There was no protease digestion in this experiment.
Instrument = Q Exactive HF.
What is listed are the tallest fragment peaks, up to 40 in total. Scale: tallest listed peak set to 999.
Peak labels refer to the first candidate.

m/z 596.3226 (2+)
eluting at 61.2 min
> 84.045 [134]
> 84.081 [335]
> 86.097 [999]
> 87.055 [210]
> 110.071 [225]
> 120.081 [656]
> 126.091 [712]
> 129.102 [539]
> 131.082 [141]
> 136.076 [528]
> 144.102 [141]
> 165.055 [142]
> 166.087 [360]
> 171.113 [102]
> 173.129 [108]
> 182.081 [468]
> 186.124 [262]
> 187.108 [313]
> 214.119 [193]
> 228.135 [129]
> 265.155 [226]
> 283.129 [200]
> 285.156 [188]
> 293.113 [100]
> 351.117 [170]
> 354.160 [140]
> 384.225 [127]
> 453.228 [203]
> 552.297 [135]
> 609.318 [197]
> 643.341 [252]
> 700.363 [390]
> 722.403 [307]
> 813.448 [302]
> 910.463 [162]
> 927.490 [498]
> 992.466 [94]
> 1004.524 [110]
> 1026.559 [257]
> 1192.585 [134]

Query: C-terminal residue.
Phenylalanine, i.e. F.

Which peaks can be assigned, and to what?
y(1) +F at 166.087 | y(2) +V at 265.155 | b(6) at 643.341 | b(7) +G at 700.363 | b(8) +L at 813.448 | b(9) +N at 927.490 | b(10) +V at 1026.559 | b(9)-NH3 at 910.463 | a(2) at 131.082 | internal NIG at 285.156 | internal GLNV at 384.225 | immonium E-H2O at 84.045 | immonium K-NH3 at 84.081 | immonium L/I at 86.097 | immonium N at 87.055 | immonium F at 120.081

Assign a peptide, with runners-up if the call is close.
SAKENIGLNVF [firm]

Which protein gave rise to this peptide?
Fidgetin-like protein 1 (FIGNL1, Q6PIW4, Homo sapiens), residues 231 to 241.

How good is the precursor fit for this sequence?
m/z (calc) = 596.3220; error = +0.9 ppm.

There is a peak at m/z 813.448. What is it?
The ion at m/z 813.448 is b(8), corresponding to the first 8 residues (SAKENIGL), charge 1+.